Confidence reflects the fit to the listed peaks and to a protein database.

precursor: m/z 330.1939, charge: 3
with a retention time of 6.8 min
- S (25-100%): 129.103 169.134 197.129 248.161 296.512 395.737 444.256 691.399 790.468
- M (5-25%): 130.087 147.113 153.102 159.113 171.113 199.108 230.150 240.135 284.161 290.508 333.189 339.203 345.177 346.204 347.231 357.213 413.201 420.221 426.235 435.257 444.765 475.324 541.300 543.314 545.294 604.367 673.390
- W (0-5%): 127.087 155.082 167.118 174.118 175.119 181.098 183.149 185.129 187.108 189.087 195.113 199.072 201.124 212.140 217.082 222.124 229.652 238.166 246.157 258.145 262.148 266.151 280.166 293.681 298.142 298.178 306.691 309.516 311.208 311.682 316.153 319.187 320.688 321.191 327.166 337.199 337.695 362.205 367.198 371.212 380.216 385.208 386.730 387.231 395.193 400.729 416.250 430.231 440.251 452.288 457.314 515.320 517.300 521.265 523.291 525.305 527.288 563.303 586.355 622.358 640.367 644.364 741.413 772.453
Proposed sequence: TPVSEKVTK [very high, 99%]
Modifications: none
Elemental formula: C43H77N11O15
Mass error: -0.2 ppm
Explained intensity: 76%
Cleavages seen: 8 of 8
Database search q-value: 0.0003
Organism: Bos taurus
Order taken from the database: none
Explained peaks: 129.103 [y1-H2O], 130.087 [y1-NH3], 147.113 [y1], 159.113 [internal-VS-CO], 169.134 [internal-PV-CO], 171.113 [a2], 174.118 [y3(2+)], 181.098 [b2-H2O], 187.108 [internal-VS], 189.087 [internal-SE-CO], 197.129 [internal-PV], 199.072 [internal-SE-H2O], 199.108 [b2], 201.124 [internal-VT], 217.082 [internal-SE], 229.652 [y4-NH3(2+)], 230.150 [y2-H2O], 238.166 [y4(2+)], 240.135 [internal-EK-H2O], 248.161 [y2], 258.145 [internal-EK], 266.151 [internal-PVS-H2O], 280.166 [b3-H2O], 284.161 [internal-PVS], 293.681 [y5-H2O(2+)], 296.512 [y8(3+)], 298.142 [internal-VSE-H2O], 298.178 [b3], 316.153 [internal-VSE], 327.166 [internal-SEK-H2O], 337.199 [y6-H2O(2+)], 345.177 [internal-SEK], 346.204 [y6(2+)], 347.231 [y3], 357.213 [a4], 362.205 [b7-H2O(2+)], 367.198 [b4-H2O], 371.212 [b7(2+)], 385.208 [b4], 386.730 [y7-H2O(2+)], 395.737 [y7(2+)], 413.201 [internal-PVSE], 435.257 [y8-H2O(2+)], 457.314 [y4-H2O], 475.324 [y4], 541.300 [internal-PVSEK], 586.355 [y5-H2O], 604.367 [y5], 640.367 [internal-PVSEKV], 673.390 [y6-H2O], 691.399 [y6], 741.413 [b7], 772.453 [y7-H2O], 790.468 [y7]

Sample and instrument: Species sampled: Mus musculus. The study asks which proteins interact with the endonuclease DICER in male germ cells, as part of work on DICER's role in processing pericentric major satellite repeat transcripts during spermatogenesis. DICER was immunoprecipitated from juvenile mouse testis lysate in two replicates and compared with a rabbit IgG control immunoprecipitation. The digesting enzyme was trypsin. Peptides were fragmented with HCD and the spectra were recorded on Q Exactive HF-X.